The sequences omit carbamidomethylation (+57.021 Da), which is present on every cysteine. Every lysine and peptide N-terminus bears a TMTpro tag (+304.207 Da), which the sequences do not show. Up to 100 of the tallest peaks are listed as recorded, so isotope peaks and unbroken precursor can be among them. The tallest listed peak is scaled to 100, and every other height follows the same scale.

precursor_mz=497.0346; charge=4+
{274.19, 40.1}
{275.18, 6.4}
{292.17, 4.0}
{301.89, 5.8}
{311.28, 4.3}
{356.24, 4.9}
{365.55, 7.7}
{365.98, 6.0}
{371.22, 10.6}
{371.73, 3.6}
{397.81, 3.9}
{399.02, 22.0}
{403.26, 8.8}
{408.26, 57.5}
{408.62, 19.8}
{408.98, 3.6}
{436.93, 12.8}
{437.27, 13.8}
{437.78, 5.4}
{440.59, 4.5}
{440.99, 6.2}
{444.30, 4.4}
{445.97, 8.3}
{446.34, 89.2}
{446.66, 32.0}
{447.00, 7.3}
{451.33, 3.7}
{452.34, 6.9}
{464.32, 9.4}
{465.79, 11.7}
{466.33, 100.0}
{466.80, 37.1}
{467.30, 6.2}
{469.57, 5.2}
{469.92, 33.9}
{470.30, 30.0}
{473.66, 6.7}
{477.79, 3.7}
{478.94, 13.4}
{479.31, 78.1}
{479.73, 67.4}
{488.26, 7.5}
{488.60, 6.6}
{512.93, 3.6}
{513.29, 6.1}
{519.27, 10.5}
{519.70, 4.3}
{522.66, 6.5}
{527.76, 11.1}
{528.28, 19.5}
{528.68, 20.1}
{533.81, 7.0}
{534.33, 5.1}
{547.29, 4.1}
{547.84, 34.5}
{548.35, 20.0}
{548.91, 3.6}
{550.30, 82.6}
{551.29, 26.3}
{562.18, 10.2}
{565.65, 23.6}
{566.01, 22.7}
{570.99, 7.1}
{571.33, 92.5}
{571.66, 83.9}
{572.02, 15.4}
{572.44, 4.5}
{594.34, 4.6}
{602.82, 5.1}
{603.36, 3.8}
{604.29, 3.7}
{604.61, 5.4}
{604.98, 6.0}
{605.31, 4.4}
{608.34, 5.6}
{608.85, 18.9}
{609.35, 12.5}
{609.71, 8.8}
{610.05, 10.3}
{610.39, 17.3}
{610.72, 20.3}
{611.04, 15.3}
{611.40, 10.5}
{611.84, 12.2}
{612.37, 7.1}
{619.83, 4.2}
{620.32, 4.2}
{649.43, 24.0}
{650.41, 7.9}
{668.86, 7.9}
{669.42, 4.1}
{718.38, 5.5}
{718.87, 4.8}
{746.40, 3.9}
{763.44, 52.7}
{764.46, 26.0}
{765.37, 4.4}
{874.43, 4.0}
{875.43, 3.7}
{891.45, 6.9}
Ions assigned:
y2: 274.19
y3: 403.26
b5^3: 408.26
y7^2: 446.34
b3^2: 466.33
b7^3: 479.31
y8^2: 527.76
b4^2: 547.84
y4: 550.30
y4 M+1: 551.29
b9^3: 571.66
y5: 649.43
y5 M+1: 650.41
y6: 763.44
y6 M+1: 764.46
y7: 891.45
Sequence: KGHYQNVFEVR (firm)
PTMs: only the fixed ones
Matched intensity: 43%
Cleavages seen: 7 of 10
Precursor neutral mass: 1984.109 Da
Stretches of unproven order: K1-H3, V10-R11

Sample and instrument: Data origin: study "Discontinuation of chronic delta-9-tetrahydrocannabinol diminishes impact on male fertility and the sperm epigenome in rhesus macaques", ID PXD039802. organism=Macaca mulatta. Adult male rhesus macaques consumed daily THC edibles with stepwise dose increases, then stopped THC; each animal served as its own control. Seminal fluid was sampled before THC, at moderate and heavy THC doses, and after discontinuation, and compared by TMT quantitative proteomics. Experimental condition: run type: fraction series; material: seminal fluid; mixed conditions: pre-THC, moderate THC, heavy THC and post-discontinuation samples plus pooled reference. The protease here was trypsin. The spectra were recorded on Orbitrap Fusion. Expect fragment mass errors of up to 0.5 m/z.